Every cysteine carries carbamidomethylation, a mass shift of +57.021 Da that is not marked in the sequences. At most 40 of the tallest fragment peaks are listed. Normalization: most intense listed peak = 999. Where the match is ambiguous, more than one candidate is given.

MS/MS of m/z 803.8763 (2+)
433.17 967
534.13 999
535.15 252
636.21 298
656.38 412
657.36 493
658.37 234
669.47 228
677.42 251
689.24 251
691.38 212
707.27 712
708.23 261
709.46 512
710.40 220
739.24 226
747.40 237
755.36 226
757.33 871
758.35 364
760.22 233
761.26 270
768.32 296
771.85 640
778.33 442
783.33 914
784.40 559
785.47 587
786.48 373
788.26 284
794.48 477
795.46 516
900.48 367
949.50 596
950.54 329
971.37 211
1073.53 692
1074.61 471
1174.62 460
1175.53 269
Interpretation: VYEEDAVPGLTPCR[Deamidated]
Confidence: 0.40
Precursor neutral mass: 1605.738 Da
Ions assigned: 534.13 y4, 433.17 y3, 707.27 b6, 1073.53 b10, 1074.61 b10+i, 1174.62 b11, 900.48 y8, 636.21 b5, 788.26 b7-H2O, 1175.53 b11+i, 708.23 b6+i, 535.15 y4+i, 689.24 b6-H2O, 971.37 y9

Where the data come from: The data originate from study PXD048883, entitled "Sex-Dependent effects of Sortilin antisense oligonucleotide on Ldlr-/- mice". organism=Mus musculus. Conditions of this sample: material: aortic arch; genotype: Ldlr knockout; medium: high-fat diet; time: 15 weeks of treatment; treatment: control antisense oligonucleotide (ASO-CT). Digestion enzyme: trypsin. Spectra from Orbitrap Fusion Lumos, fragmentation method CID. Fragment masses are of low resolution, good to about 0.5 m/z.